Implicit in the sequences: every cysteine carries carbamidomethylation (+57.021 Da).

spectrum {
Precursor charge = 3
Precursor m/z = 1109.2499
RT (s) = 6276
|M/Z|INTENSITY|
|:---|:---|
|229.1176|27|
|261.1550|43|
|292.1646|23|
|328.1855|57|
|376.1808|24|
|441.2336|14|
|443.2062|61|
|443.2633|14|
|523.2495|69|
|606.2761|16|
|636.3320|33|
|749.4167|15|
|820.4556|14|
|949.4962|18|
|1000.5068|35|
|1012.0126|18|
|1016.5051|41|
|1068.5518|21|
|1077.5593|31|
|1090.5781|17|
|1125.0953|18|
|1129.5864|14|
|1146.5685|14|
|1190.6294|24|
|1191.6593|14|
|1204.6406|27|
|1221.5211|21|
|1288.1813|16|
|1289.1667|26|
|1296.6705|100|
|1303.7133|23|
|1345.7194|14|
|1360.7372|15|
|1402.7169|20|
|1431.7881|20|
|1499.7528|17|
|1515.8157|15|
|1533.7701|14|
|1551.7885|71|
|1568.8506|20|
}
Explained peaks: 261.1550 (y2 +NK), 376.1808 (y3 +D), 523.2495 (y4 +F), 636.3320 (y5 +I), 749.4167 (y6 +L), 820.4556 (y7 +A), 949.4962 (y8 +E), 1077.5593 (y9 +Q), 1190.6294 (y10 +I), 1303.7133 (y11 +L), 1431.7881 (y12 +Q), 1568.8506 (y13 +H), 1090.5781 (y18 2+), 1204.6406 (y20 2+ +LD), 1296.6705 (y22 2+ +PS), 1360.7372 (y23 2+ +K), 1499.7528 (y25 2+ +DY), 229.1176 (b2 +S(+27.99)I), 328.1855 (b3 +V), 443.2062 (b4 +D), 606.2761 (b5 +Y), 1146.5685 (b10), 1012.0126 (b17 2+), 1068.5518 (b18 2+ +L), 1125.0953 (b19 2+ +I), 1289.1667 (b22 2+ +QEA), 1345.7194 (b23 2+ +L), 1551.7885 (y13-NH3), 1288.1813 (y22-NH3 2+), 292.1646 (int(YK))
Candidate peptides:
1. S(+27.99)IVDYKPSLDLLEQQHQLIQEALIFDNK: tentative
2. (+27.99)-SIVDYKPSLDLLEQQHQLIQEALIFDNK: tentative
The doubt is over which residue is modified.
Protein match: Alpha-actinin-4 (Actn4, P57780)
Residues: 697-724
Species: Mus musculus

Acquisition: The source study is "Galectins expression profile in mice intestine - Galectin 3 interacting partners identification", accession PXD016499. The sample was obtained from Mus musculus. Sample conditions: strain: C57BL/6; material: jejunum enterocytes. Proteolysis: trypsin. Precursor fragmentation: HCD.